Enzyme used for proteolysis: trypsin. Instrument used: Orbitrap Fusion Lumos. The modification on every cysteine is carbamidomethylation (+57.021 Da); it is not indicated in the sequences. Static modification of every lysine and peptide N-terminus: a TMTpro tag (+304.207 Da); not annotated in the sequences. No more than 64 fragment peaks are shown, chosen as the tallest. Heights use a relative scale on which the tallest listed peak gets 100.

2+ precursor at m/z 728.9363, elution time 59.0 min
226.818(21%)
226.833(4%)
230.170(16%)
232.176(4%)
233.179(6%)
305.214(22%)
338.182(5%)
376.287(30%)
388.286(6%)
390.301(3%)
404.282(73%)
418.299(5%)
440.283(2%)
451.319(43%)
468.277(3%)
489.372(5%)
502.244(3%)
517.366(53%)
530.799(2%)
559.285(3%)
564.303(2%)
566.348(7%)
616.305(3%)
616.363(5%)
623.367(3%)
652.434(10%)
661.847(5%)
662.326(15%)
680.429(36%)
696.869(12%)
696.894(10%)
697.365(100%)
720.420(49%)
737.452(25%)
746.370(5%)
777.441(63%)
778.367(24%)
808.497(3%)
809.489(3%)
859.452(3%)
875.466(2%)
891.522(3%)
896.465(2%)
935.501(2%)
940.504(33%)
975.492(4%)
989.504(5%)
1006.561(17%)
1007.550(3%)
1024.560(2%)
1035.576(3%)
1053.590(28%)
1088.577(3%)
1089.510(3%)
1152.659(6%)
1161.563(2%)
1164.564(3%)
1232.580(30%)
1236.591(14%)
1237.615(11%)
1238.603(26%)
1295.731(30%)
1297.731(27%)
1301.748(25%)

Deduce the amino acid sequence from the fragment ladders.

The precursor ion (m/z 728.9363, charge 2+) has a neutral mass of 1455.858 Da.

y ladder, read from the C-terminal end, beginning with water plus a proton (19.018):
y1 451.319: +432.301 = K(+304.21)
y2 566.348: +115.029 = D
y3 623.367: +57.019 = G
y4 720.420: +97.053 = P
y5 777.441: +57.021 = G
y6 940.504: +163.063 = Y
y7 1053.590: +113.086 = L/I
End of the y ladder to MH+: 403.28 = V with the terminal +304.21

b-ion ladder, read starting at the N-terminus, from a single proton (1.007):
b1 404.282: +403.275 = V with the terminal +304.21
b2 517.366: +113.084 = L/I
b3 680.429: +163.063 = Y
b4 737.452: +57.023 = G
b6 891.522: +154.070 = possibly G + P (order not shown)
b7 1006.561: +115.039 = D
Remainder from the last b ion to MH+ minus water: 432.29 = K(+304.21)

Result: VLYGPGDK, 1455.858 Da (calculated). The steps do not tell L from I, so the letters chosen there are not shown by the ladders.

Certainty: almost certain
Matched peaks: b(1) 404.282 | y(5) 777.441 | b(2) 517.366 | y(4) 720.420 | y(1) 451.319 | b(3) 680.429 | y(6) 940.504 | a(1) 376.287 | y(7) 1053.590 | b(4) 737.452 | tag ion 305.214 | b(7) 1006.561 | a(3) 652.434 | y(2) 566.348 | a(2) 489.372 | y(7)-H2O 1035.576 | y(3) 623.367 | b(6) 891.522